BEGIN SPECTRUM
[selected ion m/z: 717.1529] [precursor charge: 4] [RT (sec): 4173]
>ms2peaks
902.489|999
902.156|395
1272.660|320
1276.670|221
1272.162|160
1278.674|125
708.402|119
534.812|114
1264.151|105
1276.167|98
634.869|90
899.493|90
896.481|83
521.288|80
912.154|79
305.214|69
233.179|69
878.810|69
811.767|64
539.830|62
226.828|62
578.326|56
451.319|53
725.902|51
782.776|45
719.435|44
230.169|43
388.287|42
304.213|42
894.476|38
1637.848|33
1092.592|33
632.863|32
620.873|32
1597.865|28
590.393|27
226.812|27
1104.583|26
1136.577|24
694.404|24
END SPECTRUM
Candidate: [+304.2071]-TDK[+304.2071]DSLFWGEQTIERK[+304.2071], probability 99%
PTMs: a TMTpro tag on the N-terminus, a TMTpro tag on K3 and a TMTpro tag on K16
Elemental formula: C110[13C]21H208N26[15N]6O38
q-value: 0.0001
Neutral mass: 2864.582 Da
Fragment ions: 451.32 [y1], 304.21 [y2++], 539.83 [y6++], 632.86 [y8++], 725.90 [y9++], 1597.87 [y10], 899.49 [y12++], 521.29 [b2], 534.81 [b4++], 578.33 [b5++], 634.87 [b6++], 708.40 [b7++], 894.48 [b10++], 590.39 [y2-NH3], 719.44 [y3-NH3], 305.21 [intact tag]

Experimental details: Digest: trypsin. Spectra were acquired on Orbitrap Fusion Lumos.